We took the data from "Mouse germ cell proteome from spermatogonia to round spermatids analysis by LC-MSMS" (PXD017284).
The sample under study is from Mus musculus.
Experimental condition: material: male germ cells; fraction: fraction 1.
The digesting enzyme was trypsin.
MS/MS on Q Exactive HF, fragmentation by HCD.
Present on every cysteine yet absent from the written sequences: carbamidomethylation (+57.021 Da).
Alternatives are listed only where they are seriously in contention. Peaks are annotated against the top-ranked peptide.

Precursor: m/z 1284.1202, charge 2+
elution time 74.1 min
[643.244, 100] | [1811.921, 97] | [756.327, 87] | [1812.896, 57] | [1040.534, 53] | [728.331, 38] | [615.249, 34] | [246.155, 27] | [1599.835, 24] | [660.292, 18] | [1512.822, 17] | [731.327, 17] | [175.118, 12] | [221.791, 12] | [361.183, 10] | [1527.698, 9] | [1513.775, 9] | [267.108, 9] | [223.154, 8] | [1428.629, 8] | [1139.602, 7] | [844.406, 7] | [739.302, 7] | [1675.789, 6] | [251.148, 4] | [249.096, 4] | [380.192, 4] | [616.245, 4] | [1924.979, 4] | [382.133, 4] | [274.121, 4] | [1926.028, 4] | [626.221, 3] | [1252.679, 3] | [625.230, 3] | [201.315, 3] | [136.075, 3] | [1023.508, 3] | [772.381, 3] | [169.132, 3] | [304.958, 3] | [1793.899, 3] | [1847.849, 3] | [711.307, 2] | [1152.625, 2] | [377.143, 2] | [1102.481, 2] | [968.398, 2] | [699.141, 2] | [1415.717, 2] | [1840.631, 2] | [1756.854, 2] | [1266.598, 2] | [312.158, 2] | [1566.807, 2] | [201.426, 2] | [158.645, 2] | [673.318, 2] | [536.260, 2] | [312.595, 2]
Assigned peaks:
643.24	b5
1811.92	y17
756.33	b6
1040.53	y10
728.33	a6
615.25	a5
246.16	y2
1599.84	y15
660.29	y6
1512.82	y14
731.33	y7
175.12	y1
361.18	y3
1527.70	b13
267.11	internal-EH
223.15	internal-HI-CO
1428.63	b12
1139.60	y11
844.41	y8
739.30	b6-NH3
251.15	internal-HI
249.10	internal-EH-H2O
380.19	internal-EHI
1924.98	y18
382.13	internal-DEH
626.22	b5-NH3
1252.68	y12
625.23	b5-H2O
136.08	imm(Y)
1023.51	y10-NH3
1793.90	y17-H2O
377.14	b3
968.40	b8
673.32	internal-PDSPYL
Best hit: FNDEHIPDSPYLVPVIAPSDDAR
Posterior probability: 99%
Alternative assignments: none close
Theoretical neutral mass: 2566.2340 Da
Mass error: -3.2 ppm
Share of listed intensity explained: 82%
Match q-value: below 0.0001
Source protein: Filamin-B (Flnb, Q80X90)
Location: 2266-2288
Organism: Mus musculus